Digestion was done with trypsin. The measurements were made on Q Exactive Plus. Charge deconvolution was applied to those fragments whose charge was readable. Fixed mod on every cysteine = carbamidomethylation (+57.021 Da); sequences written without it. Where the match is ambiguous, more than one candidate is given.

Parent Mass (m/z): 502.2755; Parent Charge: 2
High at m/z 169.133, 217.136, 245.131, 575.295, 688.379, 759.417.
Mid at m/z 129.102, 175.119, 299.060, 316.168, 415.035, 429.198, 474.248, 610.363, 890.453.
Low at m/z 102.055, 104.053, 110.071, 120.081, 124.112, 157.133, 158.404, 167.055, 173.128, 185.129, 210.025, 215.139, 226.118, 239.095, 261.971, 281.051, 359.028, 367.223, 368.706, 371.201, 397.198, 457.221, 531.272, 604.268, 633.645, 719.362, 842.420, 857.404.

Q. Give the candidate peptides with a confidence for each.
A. LMAITPAMR (0.99)

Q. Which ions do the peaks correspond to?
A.
ion	m/z
y1	175.119
y4	474.248
y5	575.295
y6	688.379
y7	759.417
y8	890.453
b2	245.131
b3	316.168
y4-17	457.221
a2	217.136
int. AI-28	157.133
int. AI	185.129
int. IT	215.139
imm. M	104.053

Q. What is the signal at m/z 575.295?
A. It is y5 at m/z 575.295: the last 5 residues (TPAMR), charge 1+.

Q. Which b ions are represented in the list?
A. b2 and b3.

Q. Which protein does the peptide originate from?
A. 1-deoxy-D-xylulose-5-phosphate synthase (dxs, Q8XE76), residues 339 to 347.

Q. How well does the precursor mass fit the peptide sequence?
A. Error in ppm: +1.0 (calculated m/z 502.2750).